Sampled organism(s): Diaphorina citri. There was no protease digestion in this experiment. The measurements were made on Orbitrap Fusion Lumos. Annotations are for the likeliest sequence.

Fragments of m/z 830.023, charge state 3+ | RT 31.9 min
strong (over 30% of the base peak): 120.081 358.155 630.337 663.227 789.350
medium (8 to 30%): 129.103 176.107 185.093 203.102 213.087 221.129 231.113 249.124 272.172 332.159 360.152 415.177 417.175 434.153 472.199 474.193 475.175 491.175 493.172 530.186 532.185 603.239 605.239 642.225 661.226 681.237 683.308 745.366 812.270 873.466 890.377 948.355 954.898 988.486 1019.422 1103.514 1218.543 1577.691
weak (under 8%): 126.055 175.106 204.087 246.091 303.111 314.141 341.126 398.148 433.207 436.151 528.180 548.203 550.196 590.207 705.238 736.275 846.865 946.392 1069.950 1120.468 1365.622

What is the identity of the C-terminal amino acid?
The residue is arginine (R).

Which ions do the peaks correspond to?
272.17 is y2 +PR, 630.34 is y5 +PFN, 745.37 is y6 +D, 873.47 is y7 +K, 988.49 is y8 +D, 1103.51 is y9 +D, 1218.54 is y10 +D, 1365.62 is y11 +F, 683.31 is y11(2+), 1577.69 is y13 +PD, 789.35 is y13(2+), 846.87 is y14(2+) +D, 890.38 is y15(2+) +S, 954.90 is y16(2+) +E, 1019.42 is y17(2+) +E, 1069.95 is y18(2+) +T, 1120.47 is y19(2+) +T, 249.12 is b2 +FT, 946.39 is y16-NH3(2+), 231.11 is b2-H2O, 332.16 is b3-H2O, 433.21 is b4-H2O, 221.13 is a2, 185.09 is internal DP-CO, 203.10 is internal TT, 213.09 is internal DP, 590.21 is internal PDFDD, 705.24 is internal PDFDDD, 120.08 is imm F

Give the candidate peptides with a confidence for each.
FTTTEESDPDFDDDKDPFNPR
Est. probability: 0.99
Alternatives: nothing close

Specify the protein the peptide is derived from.
Uncharacterized protein LOC103515486 (LOC103515486, A0A1S3DC36), residues 46 to 66.